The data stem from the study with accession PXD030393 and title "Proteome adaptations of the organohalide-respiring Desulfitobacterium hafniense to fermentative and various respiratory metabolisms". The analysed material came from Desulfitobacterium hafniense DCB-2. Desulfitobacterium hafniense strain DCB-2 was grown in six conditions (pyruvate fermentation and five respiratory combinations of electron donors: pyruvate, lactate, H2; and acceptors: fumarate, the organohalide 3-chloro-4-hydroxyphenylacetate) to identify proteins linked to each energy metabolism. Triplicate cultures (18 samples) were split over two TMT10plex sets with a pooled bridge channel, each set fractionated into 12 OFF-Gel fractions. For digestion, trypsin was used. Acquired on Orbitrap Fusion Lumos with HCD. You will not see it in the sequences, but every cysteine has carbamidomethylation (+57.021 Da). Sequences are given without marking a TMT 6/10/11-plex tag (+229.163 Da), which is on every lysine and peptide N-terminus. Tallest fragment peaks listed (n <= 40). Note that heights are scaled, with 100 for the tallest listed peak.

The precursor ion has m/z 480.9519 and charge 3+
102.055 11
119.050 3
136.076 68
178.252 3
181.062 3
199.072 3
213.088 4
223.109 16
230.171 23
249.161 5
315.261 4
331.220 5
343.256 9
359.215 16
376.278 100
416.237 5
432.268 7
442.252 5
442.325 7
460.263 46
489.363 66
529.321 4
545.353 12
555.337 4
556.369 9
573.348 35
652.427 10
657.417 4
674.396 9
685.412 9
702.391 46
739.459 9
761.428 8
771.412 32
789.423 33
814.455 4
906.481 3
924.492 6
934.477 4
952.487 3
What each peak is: [(376.278, "y1 +K"), (489.363, "y2 +I"), (652.427, "y3 +Y"), (739.459, "y4 +S"), (359.215, "b1 +E"), (460.263, "b2 +T"), (573.348, "b3 +L"), (702.391, "b4 +E"), (789.423, "b5 +S"), (952.487, "b6 +Y"), (442.252, "b2-18"), (555.337, "b3-18"), (771.412, "b5-18"), (934.477, "b6-18"), (331.220, "a1"), (432.268, "a2"), (545.353, "a3"), (674.396, "a4"), (761.428, "a5"), (924.492, "a6"), (102.055, "imm. E"), (136.076, "imm. Y"), (230.171, "whole tag")]
Matches: {"ETLESYIK": 0.99}
Precursor error: +4.2 ppm
Intensity explained: 85%
Cleavages seen: 7 of 7
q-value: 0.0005
Species: Desulfitobacterium hafniense
Precursor neutral mass: 1439.834 Da
Residues whose order the peaks leave open: none